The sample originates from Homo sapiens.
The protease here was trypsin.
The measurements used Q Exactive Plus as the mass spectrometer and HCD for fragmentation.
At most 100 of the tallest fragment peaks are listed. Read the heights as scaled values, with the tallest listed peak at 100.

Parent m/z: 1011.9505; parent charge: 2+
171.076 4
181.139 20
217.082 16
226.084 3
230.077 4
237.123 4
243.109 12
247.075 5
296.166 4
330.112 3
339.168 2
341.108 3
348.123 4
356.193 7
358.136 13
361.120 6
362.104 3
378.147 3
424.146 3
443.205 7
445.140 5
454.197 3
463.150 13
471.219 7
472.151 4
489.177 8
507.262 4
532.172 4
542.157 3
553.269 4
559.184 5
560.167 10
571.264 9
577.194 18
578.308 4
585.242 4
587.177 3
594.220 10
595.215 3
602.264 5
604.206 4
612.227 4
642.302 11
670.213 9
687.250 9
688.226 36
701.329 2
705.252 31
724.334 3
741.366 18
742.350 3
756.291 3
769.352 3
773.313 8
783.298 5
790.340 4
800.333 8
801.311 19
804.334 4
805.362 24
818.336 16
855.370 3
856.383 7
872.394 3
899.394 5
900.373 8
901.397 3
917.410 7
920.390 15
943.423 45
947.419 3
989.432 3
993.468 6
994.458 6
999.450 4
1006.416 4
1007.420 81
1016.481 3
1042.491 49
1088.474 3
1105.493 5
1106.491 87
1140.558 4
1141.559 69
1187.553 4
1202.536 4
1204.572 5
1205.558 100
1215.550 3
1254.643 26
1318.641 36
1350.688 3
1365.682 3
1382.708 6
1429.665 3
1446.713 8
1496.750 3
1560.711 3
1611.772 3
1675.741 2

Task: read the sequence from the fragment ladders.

Since the precursor at m/z 1011.9505 has charge 2+, its neutral mass is 2021.886 Da.

y ladder, starting at 19.018 for water plus a proton, read from the C-terminus:
y1 181.139: +162.121 = R(+6.02)
y2 296.166: +115.027 = D
y3 443.205: +147.039 = M(+15.99)
y4 571.264: +128.059 = Q
y5 642.302: +71.038 = A
y6 805.362: +163.060 = Y
y7 920.390: +115.028 = D
y8 1007.420: +87.030 = S
y9 1106.491: +99.071 = V
y10 1205.558: +99.067 = V
y11 1318.641: +113.083 = L/I
y12 1446.713: +128.072 = Q
Spacing between the final y ion and MH+: 576.18 = residues not identified by this step

b series, read from the N-terminus, beginning at a proton (1.007):
b2 217.082: +216.075 = a gap (could be C + L/I, or D + T, or E + S, in either order)
b3 348.123: +131.041 = M
b4 463.150: +115.027 = D
b5 577.194: +114.044 = N
b6 705.252: +128.058 = Q
b7 818.336: +113.084 = L/I
b8 917.410: +99.074 = V
b9 1016.481: +99.071 = V

Putting the steps together: <gap 216.075>MDNQLVVSDYAQM[Oxidation]DR[Label:13C(6)]. This is not a full sequence. L stands for leucine or isoleucine, which have the same mass.

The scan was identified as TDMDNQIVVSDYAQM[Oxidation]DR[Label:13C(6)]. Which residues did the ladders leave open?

The gap of 216.075 is TD, calculated 216.075.
Whole peptide: calculated 2021.877 Da, measured 2021.886.

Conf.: confident, 99%
Ion assignments: y10 (1205.558) | y9 (1106.491) | y8 (1007.420) | y10-64 (1141.559) | y9-64 (1042.491) | y8-64 (943.423) | b6-17 (688.226) | y11 (1318.641) | b6 (705.252) | y11-64 (1254.643) | y6 (805.362) | y1 (181.139) | b7-17 (801.311) | y6-64 (741.366) | b5 (577.194) | b7 (818.336) | b2 (217.082) | y7 (920.390) | int DNQ (358.136) | b4 (463.150) | int NQ (243.109) | y5 (642.302) | b5-17 (560.167) | y4 (571.264) | y12 (1446.713) | int MDNQ (489.177) | b7-18 (800.333) | b8-17 (900.373) | y3 (443.205) | int DNQI (471.219) | int NQI (356.193) | b8 (917.410) | int MDN (361.120) | y12-64 (1382.708) | b5-18 (559.184) | int DM (247.075) | b8-18 (899.394) | b4-18 (445.140) | a7 (790.340) | y10-18 (1187.553) | y2 (296.166) | int DN (230.077) | y4-64 (507.262) | b3 (348.123) | b9-17 (999.450) | y12-17 (1429.665) | y13-64 (1496.750) | y9-18 (1088.474) | int DMD (362.104) | y14-64 (1611.772) | b9 (1016.481) | b3-18 (330.112)